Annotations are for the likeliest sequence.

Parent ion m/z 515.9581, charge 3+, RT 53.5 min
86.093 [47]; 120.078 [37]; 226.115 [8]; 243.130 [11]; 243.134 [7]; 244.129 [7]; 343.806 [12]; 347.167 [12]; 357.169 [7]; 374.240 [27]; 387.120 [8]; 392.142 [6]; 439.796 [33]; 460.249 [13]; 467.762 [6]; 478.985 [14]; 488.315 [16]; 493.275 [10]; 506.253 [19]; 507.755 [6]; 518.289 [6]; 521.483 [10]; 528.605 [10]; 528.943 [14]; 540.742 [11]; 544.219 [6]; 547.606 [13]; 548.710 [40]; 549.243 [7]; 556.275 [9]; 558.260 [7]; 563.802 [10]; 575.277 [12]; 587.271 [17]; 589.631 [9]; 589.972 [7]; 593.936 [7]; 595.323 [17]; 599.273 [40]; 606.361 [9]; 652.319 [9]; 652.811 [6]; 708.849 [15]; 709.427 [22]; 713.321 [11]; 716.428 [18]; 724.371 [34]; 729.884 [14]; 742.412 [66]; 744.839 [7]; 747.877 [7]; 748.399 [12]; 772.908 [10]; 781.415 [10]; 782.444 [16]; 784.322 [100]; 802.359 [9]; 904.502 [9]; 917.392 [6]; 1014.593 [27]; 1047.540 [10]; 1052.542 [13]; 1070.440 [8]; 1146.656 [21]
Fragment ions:
mz,ion
595.323,y(5)
724.371,y(6) +E
1146.656,y(10)
709.427,b(7)
467.762,b(9)-NH3 2+
244.129,a(3)
Leading candidate: VDGKPVLIEAVSYR
Match confidence: very likely, 90%
Runners-up: n/a
Chemical formula: C70H116N18O21
Monoisotopic mass: 1544.8562 Da
Precursor mass error: -2.4 ppm
Share of listed intensity explained: 10%
Backbone bonds with an ion: 4 of 13
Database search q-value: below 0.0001
Neutral mass: 1544.852 Da
Residues whose order the peaks leave open: V1-K4, P5-L7, A10-R14

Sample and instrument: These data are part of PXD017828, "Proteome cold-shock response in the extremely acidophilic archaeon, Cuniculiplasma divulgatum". The specimen is from Cuniculiplasma divulgatum. The study asks how the acidophilic archaeon Cuniculiplasma divulgatum responds to a short cold shock. Triplicate exponential cultures grown at 37 °C were split; one half was placed at 0 °C for 3 h while the other half stayed at 37 °C, and intracellular proteomes were compared by label-free quantification. Sample details: strain: S5 (JCM 30642T); material: cells; medium: modified DSMZ medium 88. Enzyme: trypsin.